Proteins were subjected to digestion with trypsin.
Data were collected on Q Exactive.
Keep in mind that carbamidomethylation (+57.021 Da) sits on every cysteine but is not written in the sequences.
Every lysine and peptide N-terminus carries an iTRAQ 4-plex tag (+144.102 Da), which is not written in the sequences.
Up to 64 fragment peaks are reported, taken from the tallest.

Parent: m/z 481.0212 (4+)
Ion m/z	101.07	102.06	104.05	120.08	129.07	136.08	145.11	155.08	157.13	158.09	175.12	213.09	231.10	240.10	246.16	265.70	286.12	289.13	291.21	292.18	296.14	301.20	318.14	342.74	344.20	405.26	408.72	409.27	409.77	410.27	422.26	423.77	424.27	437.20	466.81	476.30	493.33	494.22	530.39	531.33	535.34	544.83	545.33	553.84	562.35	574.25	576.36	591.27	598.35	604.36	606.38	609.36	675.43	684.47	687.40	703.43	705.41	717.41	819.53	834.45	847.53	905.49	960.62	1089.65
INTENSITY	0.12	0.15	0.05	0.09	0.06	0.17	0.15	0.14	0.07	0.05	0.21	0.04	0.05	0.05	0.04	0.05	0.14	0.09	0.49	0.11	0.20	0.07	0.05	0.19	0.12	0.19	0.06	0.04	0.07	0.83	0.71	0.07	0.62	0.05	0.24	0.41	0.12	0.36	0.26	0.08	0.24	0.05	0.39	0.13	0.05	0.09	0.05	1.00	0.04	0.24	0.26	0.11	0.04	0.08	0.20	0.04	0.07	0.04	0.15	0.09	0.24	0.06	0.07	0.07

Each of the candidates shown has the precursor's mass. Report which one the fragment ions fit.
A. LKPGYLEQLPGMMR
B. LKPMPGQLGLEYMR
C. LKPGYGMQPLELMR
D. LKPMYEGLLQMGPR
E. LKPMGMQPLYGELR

Choice A (LKPGYLEQLPGMMR). b and y ions matched: 15 for A, 3 for B, 8 for C, 3 for D and 3 for E.

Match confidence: high
Fragment annotation: Imm-Q (101.07); Imm-E (102.06); Imm-M (104.05); Imm-Y (136.08); cleaved tag (145.11); int PG (155.08); y1-NH3 (158.09); y1 (175.12); b2++ (265.70); int PGM (286.12); y2-NH3 (289.13); y5++ (296.14); int PGY (318.14); b4++ (342.74); b5++ (424.27); y3 (437.20); y4 (494.22); b2 (530.39); b7++ (545.33); y5-NH3 (574.25); y5 (591.27); b8++ (609.36); b4 (684.47); a5 (819.53); b5 (847.53); b6 (960.62); b7 (1089.65)